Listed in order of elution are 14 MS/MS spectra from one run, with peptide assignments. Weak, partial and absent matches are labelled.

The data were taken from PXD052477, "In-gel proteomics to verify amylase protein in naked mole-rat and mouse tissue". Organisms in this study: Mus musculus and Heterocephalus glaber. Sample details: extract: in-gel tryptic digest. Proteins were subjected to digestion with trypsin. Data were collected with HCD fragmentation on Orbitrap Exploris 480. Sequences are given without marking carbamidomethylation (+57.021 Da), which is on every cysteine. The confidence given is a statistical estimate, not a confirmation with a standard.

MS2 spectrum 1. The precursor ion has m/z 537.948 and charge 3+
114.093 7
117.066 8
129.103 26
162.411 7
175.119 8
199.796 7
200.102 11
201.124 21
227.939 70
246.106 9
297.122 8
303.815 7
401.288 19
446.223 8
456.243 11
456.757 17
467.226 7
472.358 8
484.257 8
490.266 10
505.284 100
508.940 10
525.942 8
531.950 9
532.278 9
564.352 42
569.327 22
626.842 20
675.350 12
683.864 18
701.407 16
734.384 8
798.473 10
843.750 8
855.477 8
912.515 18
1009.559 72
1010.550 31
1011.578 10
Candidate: SGTNDKPGGPHYILR
Reliability: very strong, 99%
Elemental formula: C70H110N22O22; Calculated monoisotopic mass: 1610.8165 Da; Termini: one end was not made by the enzyme
Peak assignments: 117.066 is a_2, 175.119 is y_1, 246.106 is b_3, 401.288 is y_3, 456.757 is y_8++, 505.284 is y_9++, 508.940 is y_14+++, 531.950 is p-H2O+++, 532.278 is p-NH3+++, 564.352 is y_4, 569.327 is y_10++, 626.842 is y_11++, 675.350 is y_12-NH3++, 683.864 is y_12++, 701.407 is y_5, 734.384 is y_13++, 798.473 is y_6, 855.477 is y_7, 912.515 is y_8, 1009.559 is y_9

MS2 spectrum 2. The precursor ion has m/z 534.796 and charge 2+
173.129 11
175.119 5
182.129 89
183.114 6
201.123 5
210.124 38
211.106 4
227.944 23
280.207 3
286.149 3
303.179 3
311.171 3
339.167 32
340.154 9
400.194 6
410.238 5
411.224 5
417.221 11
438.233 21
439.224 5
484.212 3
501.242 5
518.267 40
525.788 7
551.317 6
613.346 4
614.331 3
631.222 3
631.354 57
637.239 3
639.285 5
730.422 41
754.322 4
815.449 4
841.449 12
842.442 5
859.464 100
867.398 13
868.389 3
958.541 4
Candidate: not identified

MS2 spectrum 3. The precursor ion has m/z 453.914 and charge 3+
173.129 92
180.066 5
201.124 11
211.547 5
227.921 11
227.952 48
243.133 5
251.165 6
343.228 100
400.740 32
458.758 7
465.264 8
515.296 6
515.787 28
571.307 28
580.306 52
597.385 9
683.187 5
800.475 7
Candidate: SLETEN(deam)AGLRLR
Reliability: strong, 90%
Elemental formula: C56H98N18O21; Calculated monoisotopic mass: 1358.7154 Da
Peak assignments: 173.129 is a_2, 201.124 is b_2, 243.133 is internal LE, 343.228 is y_6++, 400.740 is y_7++, 465.264 is y_8++, 515.787 is y_9++, 571.307 is y_10-H2O++, 580.306 is y_10++, 597.385 is y_5-NH3, 800.475 is y_7

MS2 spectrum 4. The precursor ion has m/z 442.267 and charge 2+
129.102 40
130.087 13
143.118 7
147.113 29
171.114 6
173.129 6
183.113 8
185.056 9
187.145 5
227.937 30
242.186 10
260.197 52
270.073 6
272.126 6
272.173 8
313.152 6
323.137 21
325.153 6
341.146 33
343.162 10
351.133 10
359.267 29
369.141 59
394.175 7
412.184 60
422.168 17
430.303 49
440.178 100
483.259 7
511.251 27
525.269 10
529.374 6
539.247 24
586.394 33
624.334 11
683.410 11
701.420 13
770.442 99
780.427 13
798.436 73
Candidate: LS(-h2o)DGVAVLK
Reliability: strong, 90%
Elemental formula: C40H70N10O12; Calculated monoisotopic mass: 882.5175 Da
Peak assignments: 129.102 is y_1-H2O, 130.087 is y_1-NH3, 147.113 is y_1, 183.113 is b_2, 242.186 is y_2-H2O, 260.197 is y_2, 272.126 is internal DGV, 341.146 is internal S(-h2o)DGV, 343.162 is internal DGVA, 359.267 is y_3, 430.303 is y_4, 525.269 is b_6, 529.374 is y_5, 586.394 is y_6, 624.334 is b_7, 683.410 is y_7-H2O, 701.420 is y_7, 770.442 is y_8

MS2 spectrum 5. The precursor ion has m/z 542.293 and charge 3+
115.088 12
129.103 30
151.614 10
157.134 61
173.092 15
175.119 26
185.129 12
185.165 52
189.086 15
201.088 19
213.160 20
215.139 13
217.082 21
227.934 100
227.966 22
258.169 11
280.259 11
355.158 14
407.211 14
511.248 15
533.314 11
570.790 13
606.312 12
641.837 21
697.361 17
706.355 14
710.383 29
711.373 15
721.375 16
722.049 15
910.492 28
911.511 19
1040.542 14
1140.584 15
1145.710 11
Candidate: VLEAATESLAKYNSK isolated at M+1
Reliability: very strong, 99%
Elemental formula: C71H118N18O25; Calculated monoisotopic mass: 1622.8516 Da
Peak assignments: 129.103 is y_1-H2O, 185.165 is a_2, 213.160 is b_2, 511.248 is y_4, 570.790 is y_10++, 606.312 is y_11++, 641.837 is y_12++, 697.361 is y_13-H2O++, 706.355 is y_13++, 710.383 is y_6, 910.492 is y_8, 1140.584 is y_10

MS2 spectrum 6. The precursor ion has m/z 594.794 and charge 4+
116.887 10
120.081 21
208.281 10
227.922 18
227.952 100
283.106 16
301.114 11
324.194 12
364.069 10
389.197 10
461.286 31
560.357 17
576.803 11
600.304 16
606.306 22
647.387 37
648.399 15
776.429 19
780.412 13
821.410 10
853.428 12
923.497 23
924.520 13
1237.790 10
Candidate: N(deam)GQEIQM(ox)SGSKYIFESVGTKR
Reliability: strong, 85%
Elemental formula: C101H162N28O36S; Calculated monoisotopic mass: 2375.1427 Da
Peak assignments: 120.081 is F immonium, 283.106 is b_3-H2O, 301.114 is b_3, 324.194 is y_6++, 461.286 is y_4, 560.357 is y_5, 647.387 is y_6, 776.429 is y_7, 853.428 is y_15++, 923.497 is y_8

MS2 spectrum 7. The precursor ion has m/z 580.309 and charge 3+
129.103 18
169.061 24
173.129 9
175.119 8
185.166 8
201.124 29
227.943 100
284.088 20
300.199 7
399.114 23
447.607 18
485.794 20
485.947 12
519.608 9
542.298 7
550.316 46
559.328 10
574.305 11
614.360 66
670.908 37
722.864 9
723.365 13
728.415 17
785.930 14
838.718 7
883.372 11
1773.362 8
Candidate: AN(-nh3)DDLKENIAIVERR
Reliability: moderate, 75%
Peak assignments: 169.061 is b_2, 175.119 is y_1, 284.088 is b_3, 399.114 is b_4, 485.794 is y_8++, 485.947 is y_12+++, 542.298 is y_4-NH3, 550.316 is y_9++, 559.328 is y_4, 574.305 is p-H2O+++, 614.360 is y_10++, 670.908 is y_11++, 728.415 is y_12++, 785.930 is y_13++, 883.372 is b_8

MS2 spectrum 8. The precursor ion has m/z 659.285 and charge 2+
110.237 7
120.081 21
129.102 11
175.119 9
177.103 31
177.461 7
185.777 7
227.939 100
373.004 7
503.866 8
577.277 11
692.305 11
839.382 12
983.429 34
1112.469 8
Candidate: GFEGSFDELCR isolated at M+1
Reliability: very strong, 99%
Elemental formula: C56H81N15O20S; Calculated monoisotopic mass: 1315.5503 Da
Peak assignments: 120.081 is F immonium, 175.119 is y_1, 177.103 is a_2, 577.277 is y_4, 692.305 is y_5, 983.429 is y_8, 1112.469 is y_9

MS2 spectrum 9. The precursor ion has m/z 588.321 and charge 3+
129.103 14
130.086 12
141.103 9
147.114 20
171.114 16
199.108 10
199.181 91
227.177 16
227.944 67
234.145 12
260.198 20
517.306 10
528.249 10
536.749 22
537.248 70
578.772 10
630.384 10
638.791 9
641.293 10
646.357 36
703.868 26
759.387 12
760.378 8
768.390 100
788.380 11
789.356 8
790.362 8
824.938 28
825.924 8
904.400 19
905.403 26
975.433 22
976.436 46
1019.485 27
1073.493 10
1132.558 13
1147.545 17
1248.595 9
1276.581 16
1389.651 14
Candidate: LIEDGRGYEVIQEIK isolated at M+1
Reliability: very strong, 99%
Elemental formula: C78H128N20O26; Calculated monoisotopic mass: 1760.9309 Da
Peak assignments: 129.103 is y_1-H2O, 130.086 is y_1-NH3, 147.114 is y_1, 199.181 is a_2, 227.177 is b_2, 260.198 is y_2, 517.306 is y_4, 630.384 is y_5, 646.357 is y_11++, 703.868 is y_12++, 759.387 is y_13-H2O++, 768.390 is y_13++, 824.938 is y_14++, 1132.558 is b_10

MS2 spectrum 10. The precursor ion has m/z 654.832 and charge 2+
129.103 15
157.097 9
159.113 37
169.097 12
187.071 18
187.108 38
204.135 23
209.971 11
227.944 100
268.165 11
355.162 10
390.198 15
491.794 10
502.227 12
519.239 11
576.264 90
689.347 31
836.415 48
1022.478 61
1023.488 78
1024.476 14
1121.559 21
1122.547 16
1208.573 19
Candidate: VSVGEFIGEGEGK isolated at M+1
Reliability: very strong, 99%
Elemental formula: C57H90N14O21; Calculated monoisotopic mass: 1306.6405 Da
Peak assignments: 129.103 is y_1-H2O, 157.097 is internal VG, 159.113 is a_2, 169.097 is b_2-H2O, 187.071 is internal GE, 187.108 is b_2, 204.135 is y_2, 268.165 is b_3-H2O, 390.198 is y_4, 519.239 is y_5, 576.264 is y_6, 689.347 is y_7, 836.415 is y_8, 1022.478 is y_10, 1023.488 is y_10 isotope, 1121.559 is y_11, 1208.573 is y_12

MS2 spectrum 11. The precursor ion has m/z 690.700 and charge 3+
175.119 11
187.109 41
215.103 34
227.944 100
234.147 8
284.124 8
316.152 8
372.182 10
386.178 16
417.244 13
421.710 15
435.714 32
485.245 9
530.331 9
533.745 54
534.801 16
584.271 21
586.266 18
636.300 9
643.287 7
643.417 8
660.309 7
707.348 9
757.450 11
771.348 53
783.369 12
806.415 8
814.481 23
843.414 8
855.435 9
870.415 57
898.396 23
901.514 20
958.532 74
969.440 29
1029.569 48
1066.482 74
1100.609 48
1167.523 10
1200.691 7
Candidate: THM(ox)TVGQVVAAGSGNLLLER isolated at M+1
Reliability: very strong, 98%
Elemental formula: C87H149N27O29S; Calculated monoisotopic mass: 2068.0735 Da
Peak assignments: 175.119 is y_1, 386.178 is b_7++, 417.244 is y_3, 435.714 is b_8++, 485.245 is b_9++, 530.331 is y_4, 586.266 is b_5, 643.287 is b_6, 643.417 is y_5, 707.348 is b_7-CH4SO, 757.450 is y_6, 771.348 is b_7, 806.415 is b_8-CH4SO, 814.481 is y_7, 870.415 is b_8, 901.514 is y_8, 958.532 is y_9, 1029.569 is y_10, 1100.609 is y_11

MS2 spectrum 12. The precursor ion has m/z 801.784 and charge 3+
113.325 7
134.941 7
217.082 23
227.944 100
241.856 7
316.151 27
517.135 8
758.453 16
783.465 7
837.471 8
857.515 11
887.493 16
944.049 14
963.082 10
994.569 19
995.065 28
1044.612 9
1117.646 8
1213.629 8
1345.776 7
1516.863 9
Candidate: SEVVTLTAAGKEVM(ox)LVGIGDKIR isolated at M+1
Reliability: strong, 90%
Elemental formula: C104H184N28O34S; Calculated monoisotopic mass: 2401.3250 Da
Peak assignments: 217.082 is b_2, 316.151 is b_3, 758.453 is y_7, 857.515 is y_8, 887.493 is y_17++, 944.049 is y_18++, 994.569 is y_19++, 995.065 is y_19++ isotope, 1117.646 is y_10, 1345.776 is y_12

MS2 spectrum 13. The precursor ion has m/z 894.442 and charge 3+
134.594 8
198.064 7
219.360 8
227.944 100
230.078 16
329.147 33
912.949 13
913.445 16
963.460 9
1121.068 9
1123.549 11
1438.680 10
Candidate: NDVITVNTPAFAESVTEGDVRW(kyn)EK
Reliability: very weak, 35%
Peak assignments: 230.078 is b_2, 329.147 is b_3, 912.949 is y_16++, 913.445 is y_16++ isotope, 963.460 is y_17++, 1123.549 is y_9, 1438.680 is y_12

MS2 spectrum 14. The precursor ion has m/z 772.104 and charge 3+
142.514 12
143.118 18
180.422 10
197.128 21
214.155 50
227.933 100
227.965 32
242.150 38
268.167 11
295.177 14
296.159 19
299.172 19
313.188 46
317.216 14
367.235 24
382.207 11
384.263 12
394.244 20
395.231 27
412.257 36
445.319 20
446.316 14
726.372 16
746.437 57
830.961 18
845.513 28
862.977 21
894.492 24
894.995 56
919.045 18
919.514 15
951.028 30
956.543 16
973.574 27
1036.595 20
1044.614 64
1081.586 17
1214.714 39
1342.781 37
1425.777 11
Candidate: QLAVLGAGLM(ox)GAGIAQVSVDKGLK isolated at M+2
Reliability: strong, 90%
Elemental formula: C101H178N28O31S; Calculated monoisotopic mass: 2311.2934 Da
Peak assignments: 214.155 is a_2, 242.150 is b_2, 295.177 is b_3-H2O, 296.159 is b_3-NH3, 299.172 is internal AQV, 313.188 is b_3, 317.216 is y_3, 384.263 is a_4, 394.244 is b_4-H2O, 395.231 is b_4-NH3, 412.257 is b_4, 445.319 is y_4, 746.437 is y_7, 845.513 is y_8, 894.492 is y_19++, 894.995 is y_19++ isotope, 951.028 is y_20++, 956.543 is y_9-NH3, 973.574 is y_9, 1044.614 is y_10, 1081.586 is b_12-NH3, 1214.714 is y_12, 1342.781 is y_14